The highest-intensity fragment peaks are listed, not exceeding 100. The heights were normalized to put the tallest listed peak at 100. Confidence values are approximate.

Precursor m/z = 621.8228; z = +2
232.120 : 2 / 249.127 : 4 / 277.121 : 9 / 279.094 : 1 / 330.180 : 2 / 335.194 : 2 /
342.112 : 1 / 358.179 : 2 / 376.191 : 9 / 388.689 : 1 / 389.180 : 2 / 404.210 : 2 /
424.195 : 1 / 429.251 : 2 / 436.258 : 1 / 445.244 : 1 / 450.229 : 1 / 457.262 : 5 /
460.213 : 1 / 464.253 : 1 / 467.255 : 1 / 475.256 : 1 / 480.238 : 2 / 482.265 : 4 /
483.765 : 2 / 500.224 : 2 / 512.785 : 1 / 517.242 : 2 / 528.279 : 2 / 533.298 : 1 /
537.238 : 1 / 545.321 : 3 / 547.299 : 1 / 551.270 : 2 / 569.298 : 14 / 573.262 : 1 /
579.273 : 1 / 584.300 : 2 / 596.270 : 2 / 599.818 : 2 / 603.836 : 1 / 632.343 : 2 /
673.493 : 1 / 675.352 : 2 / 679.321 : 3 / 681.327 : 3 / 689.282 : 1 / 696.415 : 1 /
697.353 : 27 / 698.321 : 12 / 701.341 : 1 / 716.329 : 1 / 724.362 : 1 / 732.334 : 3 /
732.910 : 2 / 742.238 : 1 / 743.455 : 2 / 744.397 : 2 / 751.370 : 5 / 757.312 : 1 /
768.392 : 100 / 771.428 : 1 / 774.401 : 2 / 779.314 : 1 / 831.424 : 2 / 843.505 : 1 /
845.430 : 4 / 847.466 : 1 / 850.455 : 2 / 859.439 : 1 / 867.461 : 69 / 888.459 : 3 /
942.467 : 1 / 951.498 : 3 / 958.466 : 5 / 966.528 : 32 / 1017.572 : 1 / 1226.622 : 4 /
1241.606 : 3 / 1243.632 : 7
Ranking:
  EFVVAQSFTSK (confidence 0.99)
Elemental formula: C57H87N13O18
Calculated monoisotopic mass: 1241.6292 Da
Precursor error: +1.5 ppm
Intensity explained: 69%
Stretches of unproven order: E1-F2, T9-K11
Peak identities: 768.392: y7 | 867.461: y8 | 966.528: y9 | 697.353: y6 | 569.298: y5 | 277.121: b2 | 376.191: b3 | 751.370: y7-NH3 | 249.127: a2 | 482.265: y4 | 528.279: b5-H2O | 335.194: y3 | 483.765: y9++ | 358.179: b3-H2O | 464.253: y4-H2O | 475.256: b4

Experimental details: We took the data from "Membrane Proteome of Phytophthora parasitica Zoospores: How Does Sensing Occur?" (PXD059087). The sample material stems from Phytophthora nicotianae. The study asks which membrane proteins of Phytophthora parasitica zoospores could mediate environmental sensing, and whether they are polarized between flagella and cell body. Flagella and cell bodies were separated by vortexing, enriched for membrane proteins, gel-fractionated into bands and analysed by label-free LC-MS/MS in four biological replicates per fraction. Recorded for this sample: material: zoospore flagella membrane fraction; time: zoospore stage; medium: V8 liquid medium, then 2% water agar for 7 days, zoospores released in water; extract: membrane-enriched (Mem-PER), SDS-PAGE gel band in-gel tryptic digest. The enzyme used for digestion was trypsin. The data come from timsTOF Pro.